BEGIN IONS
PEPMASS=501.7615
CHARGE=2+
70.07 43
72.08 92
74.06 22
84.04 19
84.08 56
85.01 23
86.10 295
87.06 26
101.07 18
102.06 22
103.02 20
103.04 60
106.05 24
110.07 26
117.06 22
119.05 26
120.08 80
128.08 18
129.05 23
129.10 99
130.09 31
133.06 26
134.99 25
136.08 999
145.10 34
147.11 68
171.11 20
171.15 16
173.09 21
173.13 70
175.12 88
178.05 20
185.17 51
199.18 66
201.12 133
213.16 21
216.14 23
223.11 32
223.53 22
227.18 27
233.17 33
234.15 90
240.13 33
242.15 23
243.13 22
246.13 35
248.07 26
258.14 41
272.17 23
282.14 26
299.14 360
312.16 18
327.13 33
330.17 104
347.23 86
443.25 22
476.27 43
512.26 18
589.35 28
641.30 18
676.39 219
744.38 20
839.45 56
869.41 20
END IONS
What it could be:
1. YYSLELSK | 99%
PTMs: none
Formula: C47H71N9O15
Theoretical neutral mass: 1001.5070 Da
Explained intensity: 69%
Backbone bonds with an ion: 7 of 7
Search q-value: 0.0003
Observed mass: 1001.508 Da
Annotation: imm. E-H2O at 84.04, imm. K-NH3 at 84.08, imm. L/I at 86.10, imm. E at 102.06, y1-H2O at 129.10, y1-NH3 at 130.09, imm. Y at 136.08, y1 at 147.11, int SL-CO at 173.13, int SL at 201.12, y2-H2O at 216.14, y2 at 234.15, int LE at 243.13, a2 at 299.14, int SLE-H2O at 312.16, b2 at 327.13, int SLE at 330.17, y3 at 347.23, int SLEL at 443.25, y4 at 476.27, y5 at 589.35, y6 at 676.39, y7 at 839.45

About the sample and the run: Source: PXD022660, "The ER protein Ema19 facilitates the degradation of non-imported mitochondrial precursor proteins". Organisms in this study: Chlamydomonas reinhardtii and Saccharomyces cerevisiae. Yeast grown in full glucose medium, glass-bead lysis, GFP-Trap pull-down, on-bead trypsin digest, C18 stage tips; 30 cm C18 column, 90 min gradient, Q Exactive HF, data-dependent top15 HCD. Sample details: material: cell lysate; medium: full medium with 2% glucose; extract: GFP-Trap co-immunoprecipitation, on-bead tryptic digest. The enzyme used for digestion was trypsin. Which instrument? Q Exactive HF. Fragments with a clear isotope pattern were recalculated as singly charged ions.